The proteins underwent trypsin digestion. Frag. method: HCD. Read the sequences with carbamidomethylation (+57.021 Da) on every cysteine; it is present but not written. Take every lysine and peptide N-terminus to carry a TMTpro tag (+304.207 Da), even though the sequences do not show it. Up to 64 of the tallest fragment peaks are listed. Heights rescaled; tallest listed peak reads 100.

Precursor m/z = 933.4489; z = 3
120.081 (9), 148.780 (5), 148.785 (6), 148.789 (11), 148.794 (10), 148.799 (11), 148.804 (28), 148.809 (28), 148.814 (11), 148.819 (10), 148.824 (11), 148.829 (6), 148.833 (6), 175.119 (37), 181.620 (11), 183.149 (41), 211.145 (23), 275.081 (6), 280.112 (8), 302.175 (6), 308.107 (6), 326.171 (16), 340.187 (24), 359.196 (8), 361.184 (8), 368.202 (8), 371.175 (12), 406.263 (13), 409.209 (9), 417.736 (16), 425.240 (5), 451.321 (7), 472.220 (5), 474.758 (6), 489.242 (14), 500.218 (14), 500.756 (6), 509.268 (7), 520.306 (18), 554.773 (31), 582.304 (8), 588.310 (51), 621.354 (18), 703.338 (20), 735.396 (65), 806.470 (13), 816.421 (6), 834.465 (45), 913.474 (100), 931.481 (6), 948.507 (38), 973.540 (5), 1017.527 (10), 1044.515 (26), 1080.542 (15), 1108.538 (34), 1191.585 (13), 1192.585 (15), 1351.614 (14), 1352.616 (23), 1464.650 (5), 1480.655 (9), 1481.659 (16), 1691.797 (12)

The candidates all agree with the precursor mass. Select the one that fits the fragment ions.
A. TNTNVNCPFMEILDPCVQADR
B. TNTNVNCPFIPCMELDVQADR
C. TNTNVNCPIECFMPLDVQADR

Candidate C, TNTNVNCPIECFMPLDVQADR. Matched b and y ions per candidate: 11 for A, 13 for B and 18 for C.

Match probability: 0.99
Identified fragments: 120.081 [immonium F], 175.119 [y1], 183.149 [int PI-CO], 211.145 [int PI], 275.081 [int NC], 280.112 [int CF-CO], 308.107 [int CF], 326.171 [int PLD], 340.187 [int PIE], 361.184 [y3], 371.175 [int CPI], 406.263 [b1], 425.240 [int PLDV], 472.220 [y4-NH3], 489.242 [y4], 500.218 [int CPIE], 520.306 [b2], 588.310 [y5], 621.354 [b3], 703.338 [y6], 735.396 [b4], 806.470 [a5], 816.421 [y7], 834.465 [b5], 913.474 [y8], 931.481 [b6-NH3], 948.507 [b6], 1044.515 [y9], 1080.542 [a7], 1108.538 [b7], 1191.585 [y10], 1192.585 [y10 13C], 1351.614 [y11], 1480.655 [y12], 1481.659 [y12 13C]